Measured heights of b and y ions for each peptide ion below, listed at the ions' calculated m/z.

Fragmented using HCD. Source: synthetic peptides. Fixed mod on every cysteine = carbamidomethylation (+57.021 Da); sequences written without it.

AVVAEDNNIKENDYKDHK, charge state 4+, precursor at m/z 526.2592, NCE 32
147.113 9 y1
171.113 100 b2
270.181 9 b3
284.172 36 y2
341.218 1 b4
345.682 11 y5^2+
399.199 7 y3
403.196 1 y6^2+
460.217 2 y7^2+
506.583 2 y12^3+
524.738 3 y8^2+
544.925 4 y13^3+
587.939 11 y14^3+
588.786 10 y9^2+
606.955 1 b16^3+
611.618 25 y15^3+
644.641 8 y16^3+
645.328 9 y10^2+
690.357 9 y5
702.349 5 y11^2+
759.371 16 y12^2+
805.384 3 y6
816.884 37 y13^2+
881.406 44 y14^2+
916.924 45 y15^2+
919.427 5 y7
1048.469 7 y8
1176.564 7 y9

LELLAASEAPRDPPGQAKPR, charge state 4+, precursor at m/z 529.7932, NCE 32
175.119 4 y1
243.134 94 b2
272.172 6 y2
356.218 33 b3
377.222 6 y7^2+
400.267 2 y3
406.895 2 y11^3+
425.748 56 y8^2+
430.574 3 y12^3+
469.302 2 b4
471.304 5 y4
473.588 2 y13^3+
502.599 17 y14^3+
526.278 19 y15^3+
549.957 24 y16^3+
561.312 1 y10^2+
587.652 5 y17^3+
609.839 38 y11^2+
645.357 30 y12^2+
656.384 4 y6
709.879 22 y13^2+
753.395 69 y14^2+
788.913 71 y15^2+
824.432 100 y16^2+
850.489 26 y8
880.974 15 y17^2+

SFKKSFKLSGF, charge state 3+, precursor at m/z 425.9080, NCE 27
166.086 100 y1
223.108 22 y2
235.108 12 b2
246.152 2 b4^2+
289.668 4 b5^2+
310.140 4 y3
349.697 3 y6^2+
363.203 5 b3
393.213 2 y7^2+
423.224 3 y4
427.250 9 b7^2+
457.261 7 y8^2+
483.792 14 b8^2+
491.298 12 b4
521.308 56 y9^2+
527.308 18 b9^2+
551.319 14 y5
555.819 63 b10^2+
578.330 4 b5
594.842 22 y10^2+
698.387 7 y6
725.398 2 b6
785.419 9 y7
853.493 1 b7
913.514 7 y8
966.577 1 b8

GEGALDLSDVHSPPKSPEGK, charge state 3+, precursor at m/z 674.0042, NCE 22
147.113 8 y1
187.071 29 b2
204.134 7 y2
244.093 19 b3
315.130 29 b4
428.214 12 b5
543.241 7 b6
581.814 8 y11^2+
639.328 7 y12^2+
656.325 49 b7
682.844 30 y13^2+
739.386 35 y14^2+
796.899 100 y15^2+
853.441 84 y16^2+
888.960 19 y17^2+
917.471 75 y18^2+

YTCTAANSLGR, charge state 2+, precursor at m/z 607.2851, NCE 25
175.119 3 y1
232.140 16 y2
265.118 42 b2
345.224 4 y3
425.149 11 b3
432.257 13 y4
475.230 85 y9^2+
525.753 31 y10^2+
526.197 3 b4
546.299 33 y5
597.234 7 b5
617.337 74 y6
688.374 73 y7
789.421 88 y8
949.452 100 y9
1050.500 14 y10

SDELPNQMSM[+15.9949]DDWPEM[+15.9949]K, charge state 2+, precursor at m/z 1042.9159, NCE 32
147.113 5 y1
203.066 46 b2
294.148 24 y2
332.109 100 b3
423.191 6 y3
445.193 8 b4
520.244 96 y4
706.323 37 y5
820.823 24 y13^2+
1083.412 5 y8
1170.444 16 y9
1301.485 10 y10
1640.639 11 y13

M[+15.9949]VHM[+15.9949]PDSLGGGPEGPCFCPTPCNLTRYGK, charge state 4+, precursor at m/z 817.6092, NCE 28
147.113 22 y1
204.134 9 y2
367.198 11 y3
372.146 11 b6^2+
384.170 21 b3
415.662 13 b7^2+
500.715 8 b9^2+
523.299 6 y4
529.226 9 b10^2+
531.205 43 b4
554.782 50 y9^2+
557.736 8 b11^2+
606.263 5 b12^2+
624.346 13 y5
643.292 15 y16^3+
653.832 28 y11^2+
670.784 5 b13^2+
718.657 53 y18^3+
733.848 31 y12^2+
737.664 16 y19^3+
743.285 6 b6
807.382 19 y13^2+
830.317 42 b7
851.473 16 y7
887.397 20 y14^2+
935.923 100 y15^2+
943.401 21 b8
964.434 87 y16^2+
1028.956 16 y17^2+
1057.444 18 b10
1077.482 48 y18^2+
1105.993 14 y19^2+
1108.557 77 y9
1114.466 41 b11
1134.503 13 y20^2+
1163.014 31 y21^2+
1306.657 36 y11
1466.688 13 y12

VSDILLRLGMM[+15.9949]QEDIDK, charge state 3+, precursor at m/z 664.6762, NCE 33
147.113 45 y1
187.108 56 b2
262.140 65 y2
302.135 55 b3
375.224 32 y3
415.219 15 b4
490.251 24 y4
619.293 17 y5
676.321 21 y11^2+
732.863 55 y12^2+
747.352 5 y6
789.405 100 y13^2+
845.947 49 y14^2+
903.460 79 y15^2+
923.458 20 b16^2+
946.976 98 y16^2+

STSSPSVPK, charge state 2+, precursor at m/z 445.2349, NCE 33
147.113 9 y1
189.087 30 b2
244.166 100 y2
264.163 12 y5^2+
307.679 2 y6^2+
343.234 5 y3
430.266 3 y4
527.319 35 y5
614.351 14 y6
701.383 50 y7
802.430 3 y8

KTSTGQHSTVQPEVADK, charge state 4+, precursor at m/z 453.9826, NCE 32
147.113 26 y1
230.150 5 b2
262.140 37 y2
317.182 1 b3
329.674 60 y6^2+
333.177 58 y3
370.688 16 b7^2+
414.204 28 b8^2+
432.245 72 y4
464.728 65 b9^2+
514.262 52 b10^2+
561.288 31 y5
578.291 35 b11^2+
603.310 7 b6
658.341 100 y6
691.339 1 b13^2+
740.369 14 b7
827.401 4 b8
928.448 6 b9
1027.517 8 b10